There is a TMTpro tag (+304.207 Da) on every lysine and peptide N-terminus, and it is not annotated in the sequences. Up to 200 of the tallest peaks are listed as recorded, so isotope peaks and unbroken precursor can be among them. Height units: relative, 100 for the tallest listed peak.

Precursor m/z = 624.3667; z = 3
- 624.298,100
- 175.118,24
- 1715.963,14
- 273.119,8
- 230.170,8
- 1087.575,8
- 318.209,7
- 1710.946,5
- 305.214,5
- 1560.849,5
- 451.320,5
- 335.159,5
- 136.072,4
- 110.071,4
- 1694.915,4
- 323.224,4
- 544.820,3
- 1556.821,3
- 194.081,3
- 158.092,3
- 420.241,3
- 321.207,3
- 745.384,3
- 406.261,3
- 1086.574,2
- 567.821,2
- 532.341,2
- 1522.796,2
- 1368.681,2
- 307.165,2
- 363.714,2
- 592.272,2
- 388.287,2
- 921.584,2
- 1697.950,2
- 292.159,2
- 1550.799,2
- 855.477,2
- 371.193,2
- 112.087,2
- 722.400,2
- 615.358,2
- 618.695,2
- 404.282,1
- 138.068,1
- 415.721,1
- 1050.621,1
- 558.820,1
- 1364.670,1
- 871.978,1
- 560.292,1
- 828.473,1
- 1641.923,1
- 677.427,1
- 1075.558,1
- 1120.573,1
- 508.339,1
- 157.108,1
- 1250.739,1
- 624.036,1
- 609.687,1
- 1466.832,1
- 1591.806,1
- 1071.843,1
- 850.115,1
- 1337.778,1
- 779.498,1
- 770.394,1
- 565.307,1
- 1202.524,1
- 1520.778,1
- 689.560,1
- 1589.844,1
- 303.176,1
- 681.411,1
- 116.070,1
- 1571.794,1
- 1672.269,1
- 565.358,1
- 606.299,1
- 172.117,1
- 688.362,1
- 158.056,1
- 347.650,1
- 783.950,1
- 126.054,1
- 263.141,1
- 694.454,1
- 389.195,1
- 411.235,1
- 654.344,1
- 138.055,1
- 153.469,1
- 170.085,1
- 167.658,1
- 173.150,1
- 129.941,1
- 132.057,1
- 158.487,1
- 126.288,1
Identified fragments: y1 +R = 175.12 | y3 +SK = 694.45 | y5 +NL = 921.58 | y6 +E = 1050.62 | y8 +TV = 1250.74 | y9 +S = 1337.78 | b1 +T = 406.26 | b4 +QST = 722.40 | y1-H2O = 157.11 | y1-NH3 = 158.09 | y3-NH3 = 677.43 | p-NH3^3 = 618.70 | imm(R-NH3) = 112.09 | tag ion = 305.21
Putative peptide: TQSTVENLSKR
Probability: 99%
Alternatives: none found
PTMs: only the fixed ones
Formula: C67[13C]14H141N19[15N]4O26
Mass error: +0.7 ppm
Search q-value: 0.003
Measured neutral mass: 1870.078 Da

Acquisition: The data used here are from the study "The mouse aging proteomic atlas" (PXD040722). Sample from Mus musculus. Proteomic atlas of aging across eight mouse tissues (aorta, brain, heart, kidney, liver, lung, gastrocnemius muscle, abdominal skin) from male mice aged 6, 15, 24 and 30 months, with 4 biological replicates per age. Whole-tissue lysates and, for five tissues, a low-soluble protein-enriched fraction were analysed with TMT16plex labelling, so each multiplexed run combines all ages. The sample: strain: C57BL/6J; genotype: wild type; mixed in run: ages 6, 15, 24 and 30 months. The peptides result from digestion with trypsin. These spectra were measured on Orbitrap Fusion Lumos.